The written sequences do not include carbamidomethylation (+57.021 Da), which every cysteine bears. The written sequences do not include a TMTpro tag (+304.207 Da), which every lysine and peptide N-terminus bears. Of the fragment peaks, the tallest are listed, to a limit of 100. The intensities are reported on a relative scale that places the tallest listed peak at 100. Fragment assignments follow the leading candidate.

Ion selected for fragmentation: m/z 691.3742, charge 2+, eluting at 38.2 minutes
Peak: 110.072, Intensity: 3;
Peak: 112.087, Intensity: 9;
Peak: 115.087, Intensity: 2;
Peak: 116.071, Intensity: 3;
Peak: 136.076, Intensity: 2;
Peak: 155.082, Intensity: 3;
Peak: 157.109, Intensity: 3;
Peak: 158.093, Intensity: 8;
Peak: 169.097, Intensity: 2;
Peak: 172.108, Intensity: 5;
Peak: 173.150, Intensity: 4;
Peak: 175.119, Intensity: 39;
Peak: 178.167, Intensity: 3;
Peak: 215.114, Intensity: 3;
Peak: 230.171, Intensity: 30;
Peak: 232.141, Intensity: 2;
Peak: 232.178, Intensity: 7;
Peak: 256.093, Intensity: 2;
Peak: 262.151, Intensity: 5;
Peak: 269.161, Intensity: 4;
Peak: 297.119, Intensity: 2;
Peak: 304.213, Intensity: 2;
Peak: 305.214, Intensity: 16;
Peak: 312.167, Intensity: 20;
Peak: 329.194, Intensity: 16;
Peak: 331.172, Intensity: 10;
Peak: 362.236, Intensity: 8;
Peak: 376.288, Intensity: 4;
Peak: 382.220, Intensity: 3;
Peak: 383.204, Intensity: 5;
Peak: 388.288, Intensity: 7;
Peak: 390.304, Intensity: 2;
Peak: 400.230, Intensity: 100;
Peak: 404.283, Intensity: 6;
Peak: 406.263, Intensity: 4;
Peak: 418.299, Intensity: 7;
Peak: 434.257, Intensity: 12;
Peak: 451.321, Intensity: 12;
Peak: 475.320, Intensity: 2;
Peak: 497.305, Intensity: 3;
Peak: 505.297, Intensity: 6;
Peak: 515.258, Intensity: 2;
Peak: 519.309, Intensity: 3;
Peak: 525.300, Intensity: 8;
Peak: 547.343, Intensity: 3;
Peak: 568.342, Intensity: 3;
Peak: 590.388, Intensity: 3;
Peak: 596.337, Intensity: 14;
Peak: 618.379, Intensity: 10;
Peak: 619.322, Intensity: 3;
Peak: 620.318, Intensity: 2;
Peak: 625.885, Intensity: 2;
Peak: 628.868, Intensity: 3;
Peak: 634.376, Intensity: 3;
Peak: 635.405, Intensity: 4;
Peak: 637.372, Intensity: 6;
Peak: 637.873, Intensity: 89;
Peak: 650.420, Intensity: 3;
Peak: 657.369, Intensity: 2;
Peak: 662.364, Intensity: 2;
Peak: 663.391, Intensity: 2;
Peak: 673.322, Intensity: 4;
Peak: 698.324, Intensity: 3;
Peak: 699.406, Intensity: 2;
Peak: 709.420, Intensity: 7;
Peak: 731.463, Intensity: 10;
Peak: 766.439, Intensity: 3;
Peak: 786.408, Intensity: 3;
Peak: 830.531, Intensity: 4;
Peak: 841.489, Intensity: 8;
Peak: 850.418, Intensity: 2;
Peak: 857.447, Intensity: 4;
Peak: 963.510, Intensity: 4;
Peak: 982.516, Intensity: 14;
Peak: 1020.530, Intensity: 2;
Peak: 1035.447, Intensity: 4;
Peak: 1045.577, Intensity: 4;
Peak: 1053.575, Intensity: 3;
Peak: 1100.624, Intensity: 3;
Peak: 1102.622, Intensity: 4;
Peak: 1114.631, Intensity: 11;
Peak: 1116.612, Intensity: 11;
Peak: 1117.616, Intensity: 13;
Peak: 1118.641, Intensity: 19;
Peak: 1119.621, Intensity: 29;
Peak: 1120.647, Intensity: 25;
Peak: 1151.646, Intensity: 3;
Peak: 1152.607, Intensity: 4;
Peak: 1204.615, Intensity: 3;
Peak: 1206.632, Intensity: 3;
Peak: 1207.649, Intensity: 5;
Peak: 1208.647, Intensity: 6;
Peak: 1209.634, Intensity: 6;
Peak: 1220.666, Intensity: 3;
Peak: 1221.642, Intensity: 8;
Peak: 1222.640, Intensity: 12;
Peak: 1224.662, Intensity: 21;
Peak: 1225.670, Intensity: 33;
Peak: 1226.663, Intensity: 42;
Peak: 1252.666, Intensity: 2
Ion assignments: 175.119 is y(1) +R, 232.141 is y(2) +G, 329.194 is y(3) +P, 400.230 is y(4) +A, 515.258 is y(5) +D, 673.322 is y(7) +GT, 786.408 is y(8) +L, 857.447 is y(9) +A, 362.236 is b(1) +G, 525.300 is b(2) +Y, 596.337 is b(3) +A, 709.420 is b(4) +L, 766.439 is b(5) +G, 982.516 is b(7) +TD, 157.109 is y(1)-H2O, 158.093 is y(1)-NH3, 215.114 is y(2)-NH3, 312.167 is y(3)-NH3, 382.220 is y(4)-H2O, 383.204 is y(4)-NH3, 497.305 is a(2), 568.342 is a(3), 112.087 is immonium R-NH3, 136.076 is immonium Y, 305.214 is intact tag
Candidate peptides:
1) GYALGTDAPGR, 0.99
Mods: only the fixed ones
Formula: C54[13C]7H97N15[15N]2O19
Calculated mass: 1380.7322 Da
Bonds covered: 10 of 10
Measured neutral mass: 1380.734 Da
Residues the ladder does not order: none

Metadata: The sample was sourced from Arabidopsis thaliana. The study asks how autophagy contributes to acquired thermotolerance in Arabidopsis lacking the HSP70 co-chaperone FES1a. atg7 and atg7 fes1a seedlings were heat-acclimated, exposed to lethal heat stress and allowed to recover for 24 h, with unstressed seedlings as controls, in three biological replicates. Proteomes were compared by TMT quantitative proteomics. Experimental condition: material: seedlings; medium: MS solid medium. Digestion was done with trypsin. Fragmentation was carried out by HCD, with Q Exactive HF as the instrument.